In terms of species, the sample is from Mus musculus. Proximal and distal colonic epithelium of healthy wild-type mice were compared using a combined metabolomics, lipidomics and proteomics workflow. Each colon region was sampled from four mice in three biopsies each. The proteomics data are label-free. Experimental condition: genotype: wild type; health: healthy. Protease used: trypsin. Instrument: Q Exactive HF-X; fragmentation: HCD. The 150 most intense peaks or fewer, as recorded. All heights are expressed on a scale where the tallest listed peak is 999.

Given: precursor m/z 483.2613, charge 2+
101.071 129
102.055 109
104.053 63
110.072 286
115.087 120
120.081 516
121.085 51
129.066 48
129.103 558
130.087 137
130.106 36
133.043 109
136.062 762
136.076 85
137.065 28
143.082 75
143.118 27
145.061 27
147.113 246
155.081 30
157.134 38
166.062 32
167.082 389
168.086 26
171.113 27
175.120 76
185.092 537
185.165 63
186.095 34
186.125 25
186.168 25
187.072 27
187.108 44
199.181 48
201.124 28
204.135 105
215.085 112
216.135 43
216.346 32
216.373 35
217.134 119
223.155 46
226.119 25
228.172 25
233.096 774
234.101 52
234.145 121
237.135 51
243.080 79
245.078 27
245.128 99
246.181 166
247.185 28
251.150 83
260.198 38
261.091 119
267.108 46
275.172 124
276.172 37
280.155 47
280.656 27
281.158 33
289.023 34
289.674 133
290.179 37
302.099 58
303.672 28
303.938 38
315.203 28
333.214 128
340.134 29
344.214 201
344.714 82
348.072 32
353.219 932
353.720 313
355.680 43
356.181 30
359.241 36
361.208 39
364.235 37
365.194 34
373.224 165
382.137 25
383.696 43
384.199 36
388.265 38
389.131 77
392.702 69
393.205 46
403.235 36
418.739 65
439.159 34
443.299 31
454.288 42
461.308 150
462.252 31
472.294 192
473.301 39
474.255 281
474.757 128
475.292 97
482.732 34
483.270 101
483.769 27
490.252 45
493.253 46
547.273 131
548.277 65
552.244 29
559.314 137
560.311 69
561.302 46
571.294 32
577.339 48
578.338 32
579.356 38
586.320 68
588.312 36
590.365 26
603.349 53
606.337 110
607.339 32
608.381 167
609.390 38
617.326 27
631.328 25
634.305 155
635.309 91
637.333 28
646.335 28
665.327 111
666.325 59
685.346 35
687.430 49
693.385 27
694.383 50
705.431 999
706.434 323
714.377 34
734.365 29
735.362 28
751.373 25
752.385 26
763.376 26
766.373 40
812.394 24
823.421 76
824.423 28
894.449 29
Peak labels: 147.113 = y1 +K; 234.145 = y2 +S; 333.214 = y3 +V; 461.308 = y4 +K; 608.381 = y5 +F; 705.431 = y6 +P; 353.219 = y6^2; 418.739 = y7^2 +M; 261.091 = b2 +EM; 129.103 = y1-H2O; 130.087 = y1-NH3; 216.135 = y2-H2O; 315.203 = y3-H2O; 443.299 = y4-H2O; 590.365 = y5-H2O; 344.214 = y6-H2O^2; 243.080 = b2-H2O; 340.134 = b3-H2O; 102.055 = a1; 233.096 = a2; 474.255 = parent-H2O^2; 187.108 = int. VS; 217.134 = int. PF-CO; 228.172 = int. KV; 245.128 = int. PF; 276.172 = int. FK; 373.224 = int. PFK; 472.294 = int. PFKV; 104.053 = Imm-M; 120.081 = Imm-F; 121.085 = Imm-F isotope; 130.106 = y1-H2O isotope; 234.101 = a2 isotope; 344.714 = y6-H2O^2 isotope; 353.720 = y6^2 isotope; 473.301 = int. PFKV isotope; 474.757 = parent-H2O^2 isotope; 609.390 = y5 isotope; 706.434 = y6 isotope
Leading candidate: EMPFKVSK
Estimated probability: 0.99
Modifications: none
Elemental formula: C44H72N10O12S
Bond coverage: 7 of 7
Observed mass: 964.508 Da